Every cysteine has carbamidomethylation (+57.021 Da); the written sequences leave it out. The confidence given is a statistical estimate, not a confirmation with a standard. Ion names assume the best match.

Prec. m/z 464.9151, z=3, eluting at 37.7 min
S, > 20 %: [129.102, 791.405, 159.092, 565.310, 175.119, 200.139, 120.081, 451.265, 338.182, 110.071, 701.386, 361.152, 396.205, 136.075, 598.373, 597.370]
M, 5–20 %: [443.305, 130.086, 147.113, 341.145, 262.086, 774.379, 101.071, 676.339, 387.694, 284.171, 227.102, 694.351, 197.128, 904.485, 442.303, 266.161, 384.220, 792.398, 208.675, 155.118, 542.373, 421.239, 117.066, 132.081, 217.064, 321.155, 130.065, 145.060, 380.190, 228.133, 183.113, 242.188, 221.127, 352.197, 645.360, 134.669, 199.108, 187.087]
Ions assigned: 136.075: imm. Y | 175.119: y1 | 199.108: PE-CO internal | 200.139: NI-CO internal | 227.102: PE internal | 228.133: NI internal | 242.188: KI internal | 262.086: b2 | 321.155: y2-NH3 | 338.182: y2 | 341.145: PEN internal | 361.152: b3 | 387.694: y6-NH3²⁺ | 396.205: y6²⁺ | 451.265: y3 | 565.310: y4 | 676.339: y5-H2O | 694.351: y5 | 774.379: y6-NH3 | 791.405: y6 | 904.485: y7
Peptide candidates:
1. M(+15.99)NVKIPENIYR	99%
Molecular formula: C61H101N17O18S; Mass error: +0.3 ppm; Intensity explained: 48%; Backbone bonds with an ion: 9 of 10; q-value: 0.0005

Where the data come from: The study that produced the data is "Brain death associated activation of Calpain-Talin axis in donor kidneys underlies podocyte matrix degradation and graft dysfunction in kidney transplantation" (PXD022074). Source species: Homo sapiens. Recorded for this sample: run type: fraction series; material: kidney cortex biopsy, pooled; fraction: gel slice 06. The proteins underwent trypsin digestion. These spectra were measured on Q Exactive HF.